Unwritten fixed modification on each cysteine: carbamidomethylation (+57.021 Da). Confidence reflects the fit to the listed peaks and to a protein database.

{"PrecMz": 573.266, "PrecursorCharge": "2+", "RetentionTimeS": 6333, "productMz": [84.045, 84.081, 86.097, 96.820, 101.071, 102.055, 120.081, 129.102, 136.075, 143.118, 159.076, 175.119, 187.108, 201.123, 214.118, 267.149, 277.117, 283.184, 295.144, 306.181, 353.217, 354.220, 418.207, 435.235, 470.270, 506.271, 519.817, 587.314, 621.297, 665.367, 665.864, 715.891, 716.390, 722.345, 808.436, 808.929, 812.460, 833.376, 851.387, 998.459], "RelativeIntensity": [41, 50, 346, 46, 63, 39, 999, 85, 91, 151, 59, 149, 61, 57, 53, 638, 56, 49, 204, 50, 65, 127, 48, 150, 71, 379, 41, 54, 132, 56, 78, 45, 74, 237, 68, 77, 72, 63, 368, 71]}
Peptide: FFETN(+0.98)APYR, 99%
Theoretical neutral mass: 1144.5189 Da; Bond coverage: 7 of 8; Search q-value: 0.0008
Peak assignments: 84.045 (imm(E-H2O)), 102.055 (imm(E)), 120.081 (imm(F)), 136.075 (imm(Y)), 175.119 (y1), 267.149 (a2), 277.117 (internal-FE), 295.144 (b2), 418.207 (y3-NH3), 435.235 (y3), 506.271 (y4), 621.297 (y5), 722.345 (y6), 833.376 (y7-H2O), 851.387 (y7), 998.459 (y8)

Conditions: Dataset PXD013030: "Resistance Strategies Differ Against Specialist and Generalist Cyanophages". Experimental condition: organism: Synechococcus; treatment: cyanophage infection. Proteolytic enzyme: trypsin. Fragmentation by HCD; spectra measured on Q Exactive.